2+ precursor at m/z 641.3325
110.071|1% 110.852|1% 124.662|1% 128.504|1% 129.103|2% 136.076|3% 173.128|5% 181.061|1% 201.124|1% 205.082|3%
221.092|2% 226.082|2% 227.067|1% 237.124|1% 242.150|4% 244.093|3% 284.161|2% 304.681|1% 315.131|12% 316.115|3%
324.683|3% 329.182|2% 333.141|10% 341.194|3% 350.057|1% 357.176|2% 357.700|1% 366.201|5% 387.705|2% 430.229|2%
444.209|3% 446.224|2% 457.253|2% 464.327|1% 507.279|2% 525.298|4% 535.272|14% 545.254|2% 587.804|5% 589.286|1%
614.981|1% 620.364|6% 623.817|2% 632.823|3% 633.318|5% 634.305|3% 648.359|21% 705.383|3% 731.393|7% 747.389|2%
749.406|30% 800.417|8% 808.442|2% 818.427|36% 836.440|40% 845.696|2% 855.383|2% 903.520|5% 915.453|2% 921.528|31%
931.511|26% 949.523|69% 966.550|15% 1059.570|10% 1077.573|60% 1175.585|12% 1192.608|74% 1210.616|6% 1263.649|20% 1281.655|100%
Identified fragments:
- 110.071: immonium H
- 173.128: internal SL-CO
- 201.124: internal SL
- 205.082: y2
- 242.150: internal LQ
- 244.093: internal QD
- 315.131: y3-H2O
- 316.115: y3-NH3
- 324.683: b6^2
- 329.182: internal SLQ
- 333.141: y3
- 341.194: b3
- 357.176: internal LQD
- 366.201: b7-H2O^2
- 430.229: internal TSLQ
- 444.209: internal SLQD
- 446.224: y4
- 507.279: a5
- 535.272: b5
- 587.804: b11-H2O^2
- 620.364: a6
- 632.823: prec-NH3^2
- 634.305: y6
- 648.359: b6
- 731.393: b7-H2O
- 747.389: y7
- 749.406: b7
- 808.442: a8
- 818.427: b8-H2O
- 836.440: b8
- 921.528: a9
- 931.511: b9-H2O
- 949.523: b9
- 1059.570: b10-H2O
- 1077.573: b10
- 1175.585: b11-NH3
- 1192.608: b11
- 1281.655: prec
Leading candidate: SPRGHLTSLQDA (99%)
Modified residues: none
Chemical formula: C53H88N18O19
Calculated mass: 1280.6473 Da
Cleavages seen: 8 of 11
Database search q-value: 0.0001
Source protein: Chaperone Ric-8A (RIC8A, Q9NPQ8)
Organism: Homo sapiens
Neutral mass: 1280.650 Da

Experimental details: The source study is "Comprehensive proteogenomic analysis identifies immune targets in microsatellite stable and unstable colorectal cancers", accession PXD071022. Taxon: Homo sapiens. The sample: material: primary tumor tissue (colon); clinical group: colorectal adenocarcinoma; extract: HLA class I peptides (W6/32 immunoprecipitation). The workflow contained no protease digestion step. Source instrument: Orbitrap Ascend.